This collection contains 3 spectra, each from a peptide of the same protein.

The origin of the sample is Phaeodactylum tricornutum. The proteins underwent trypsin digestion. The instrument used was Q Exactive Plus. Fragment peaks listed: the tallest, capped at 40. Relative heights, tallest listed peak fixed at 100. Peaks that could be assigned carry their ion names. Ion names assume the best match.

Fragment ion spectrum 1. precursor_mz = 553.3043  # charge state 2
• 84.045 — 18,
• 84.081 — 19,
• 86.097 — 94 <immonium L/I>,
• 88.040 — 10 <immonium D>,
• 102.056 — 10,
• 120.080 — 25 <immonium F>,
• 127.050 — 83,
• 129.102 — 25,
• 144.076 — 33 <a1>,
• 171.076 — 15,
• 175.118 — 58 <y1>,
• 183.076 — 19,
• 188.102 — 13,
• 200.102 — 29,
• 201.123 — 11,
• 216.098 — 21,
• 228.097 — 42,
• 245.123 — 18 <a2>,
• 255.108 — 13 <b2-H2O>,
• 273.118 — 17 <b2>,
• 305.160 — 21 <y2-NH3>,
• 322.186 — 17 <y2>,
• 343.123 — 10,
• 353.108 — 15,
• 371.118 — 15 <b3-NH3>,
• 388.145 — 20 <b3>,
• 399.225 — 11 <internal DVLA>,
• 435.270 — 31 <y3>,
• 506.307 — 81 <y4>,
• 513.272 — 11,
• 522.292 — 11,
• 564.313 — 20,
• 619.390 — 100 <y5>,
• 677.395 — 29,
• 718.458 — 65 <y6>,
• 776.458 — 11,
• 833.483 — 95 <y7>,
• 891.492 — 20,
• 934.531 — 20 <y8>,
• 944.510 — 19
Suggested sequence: (cam)-NTDVLALFR
Reliability: 0.85
Lower-ranked matches: none of these - 0.15

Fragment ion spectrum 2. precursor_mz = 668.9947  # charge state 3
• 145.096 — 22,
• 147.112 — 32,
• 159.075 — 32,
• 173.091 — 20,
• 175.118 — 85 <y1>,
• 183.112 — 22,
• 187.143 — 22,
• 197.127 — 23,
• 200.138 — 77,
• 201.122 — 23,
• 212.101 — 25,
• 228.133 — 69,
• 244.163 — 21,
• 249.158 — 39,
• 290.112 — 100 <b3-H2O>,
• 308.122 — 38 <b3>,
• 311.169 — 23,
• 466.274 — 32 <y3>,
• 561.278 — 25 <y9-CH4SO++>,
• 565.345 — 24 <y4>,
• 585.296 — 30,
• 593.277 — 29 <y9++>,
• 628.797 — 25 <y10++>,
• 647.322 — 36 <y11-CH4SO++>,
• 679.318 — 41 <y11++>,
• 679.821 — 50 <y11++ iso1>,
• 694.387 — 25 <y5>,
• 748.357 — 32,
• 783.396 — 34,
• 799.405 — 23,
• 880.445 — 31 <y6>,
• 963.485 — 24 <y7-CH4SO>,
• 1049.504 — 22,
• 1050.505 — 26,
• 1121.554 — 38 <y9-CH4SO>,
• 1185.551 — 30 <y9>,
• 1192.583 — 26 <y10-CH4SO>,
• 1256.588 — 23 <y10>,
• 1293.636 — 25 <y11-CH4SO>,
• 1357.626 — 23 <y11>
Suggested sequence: GSYLNITAGTM(ox)E(cam)EVYKR
Reliability: 0.85
Lower-ranked matches: GSYLNITAGTM(ox)EE(cam)VYKR - 0.05

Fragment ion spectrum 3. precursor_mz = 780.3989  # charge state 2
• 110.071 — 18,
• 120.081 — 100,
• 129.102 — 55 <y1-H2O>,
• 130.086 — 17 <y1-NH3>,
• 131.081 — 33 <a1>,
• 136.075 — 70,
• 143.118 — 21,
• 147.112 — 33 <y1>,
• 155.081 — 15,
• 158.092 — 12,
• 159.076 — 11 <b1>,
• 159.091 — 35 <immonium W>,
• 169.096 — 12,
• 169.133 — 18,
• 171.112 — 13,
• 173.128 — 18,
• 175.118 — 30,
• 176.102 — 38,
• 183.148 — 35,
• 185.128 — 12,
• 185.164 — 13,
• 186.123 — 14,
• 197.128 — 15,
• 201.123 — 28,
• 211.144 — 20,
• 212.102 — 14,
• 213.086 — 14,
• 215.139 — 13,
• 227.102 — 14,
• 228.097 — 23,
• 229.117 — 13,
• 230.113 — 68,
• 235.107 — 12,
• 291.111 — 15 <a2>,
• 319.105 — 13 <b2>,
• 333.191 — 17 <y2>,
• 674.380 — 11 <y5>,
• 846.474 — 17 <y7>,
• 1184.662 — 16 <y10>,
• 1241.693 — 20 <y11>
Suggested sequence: (cam)-TC(cam)GPLQTALDLWK
Reliability: 0.85
Lower-ranked matches: none of these - 0.15

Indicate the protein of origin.
Ribulose bisphosphate carboxylase large chain (rbcL, Q9TK52).

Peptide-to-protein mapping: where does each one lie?
NTDVLALFR (37-45), GSYLNITAGTMEEVYKR (241-257), TCGPLQTALDLWK (456-468).

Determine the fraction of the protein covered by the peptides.
In residues: 39 of 490, or 8%.